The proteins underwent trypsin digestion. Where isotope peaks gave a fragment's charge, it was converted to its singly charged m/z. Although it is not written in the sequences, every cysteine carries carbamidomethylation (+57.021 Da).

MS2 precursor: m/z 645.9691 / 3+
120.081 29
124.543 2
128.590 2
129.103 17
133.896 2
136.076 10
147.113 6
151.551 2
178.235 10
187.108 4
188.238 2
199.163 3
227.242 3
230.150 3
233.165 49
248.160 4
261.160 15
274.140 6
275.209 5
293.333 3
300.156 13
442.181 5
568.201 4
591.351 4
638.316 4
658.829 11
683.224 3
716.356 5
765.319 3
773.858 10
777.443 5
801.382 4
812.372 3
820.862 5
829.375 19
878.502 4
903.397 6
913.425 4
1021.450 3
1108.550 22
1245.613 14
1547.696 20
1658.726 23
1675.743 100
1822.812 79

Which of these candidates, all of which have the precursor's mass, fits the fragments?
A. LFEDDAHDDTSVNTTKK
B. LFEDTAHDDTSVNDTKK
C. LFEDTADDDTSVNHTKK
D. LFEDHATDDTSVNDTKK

A, peptide LFEDDAHDDTSVNTTKK. Matches (b and y ions) = 12 for A, 6 for B, 6 for C and 6 for D.

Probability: 0.99
Matched peaks: 147.113: y1, 275.209: y2, 591.351: y5, 777.443: y7, 878.502: y8, 1108.550: y10, 1245.613: y11, 658.829: y12++, 773.858: y14++, 1675.743: y15, 1822.812: y16, 261.160: b2, 129.103: y1-H2O, 230.150: y4-H2O++, 1658.726: y15-NH3, 829.375: y15-H2O++, 903.397: y16-NH3++, 233.165: a2, 187.108: int. SV, 120.081: imm(F)